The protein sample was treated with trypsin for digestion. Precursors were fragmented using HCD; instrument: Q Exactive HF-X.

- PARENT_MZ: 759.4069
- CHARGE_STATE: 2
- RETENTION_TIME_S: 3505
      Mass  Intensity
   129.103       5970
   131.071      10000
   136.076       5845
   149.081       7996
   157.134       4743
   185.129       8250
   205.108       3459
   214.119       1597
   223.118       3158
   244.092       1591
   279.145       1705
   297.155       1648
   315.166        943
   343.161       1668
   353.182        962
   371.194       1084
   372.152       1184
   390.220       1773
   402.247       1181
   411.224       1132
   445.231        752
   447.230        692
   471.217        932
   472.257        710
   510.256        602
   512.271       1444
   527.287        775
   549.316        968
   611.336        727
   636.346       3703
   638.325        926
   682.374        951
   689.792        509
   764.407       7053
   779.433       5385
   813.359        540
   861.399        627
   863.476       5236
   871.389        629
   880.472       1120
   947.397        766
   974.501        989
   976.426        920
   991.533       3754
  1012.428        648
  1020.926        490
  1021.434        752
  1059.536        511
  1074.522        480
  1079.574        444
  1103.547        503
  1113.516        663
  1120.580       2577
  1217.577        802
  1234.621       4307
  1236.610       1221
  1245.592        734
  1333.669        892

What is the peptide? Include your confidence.
ALVNEQVQSFNLR
Confidence: 99%
Close rivals: -

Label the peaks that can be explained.
* 157.134 = a2
* 185.129 = b2
* 297.155 = internal VQS-H2O
* 315.166 = internal VQS
* 343.161 = internal VNE
* 372.152 = internal NEQ
* 402.247 = y3
* 510.256 = b5-NH3
* 527.287 = b5
* 549.316 = y4
* 636.346 = y5
* 764.407 = y6
* 863.476 = y7
* 974.501 = y8-NH3
* 991.533 = y8
* 1103.547 = y9-NH3
* 1120.580 = y9
* 1234.621 = y10

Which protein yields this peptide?
Pre-mRNA-splicing helicase BRR2, putative (PF3D7_0422500, Q8IFP1), residues 781 to 793.

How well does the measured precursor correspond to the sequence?
Referenced to the computed m/z of 759.4072, the error is -0.4 ppm.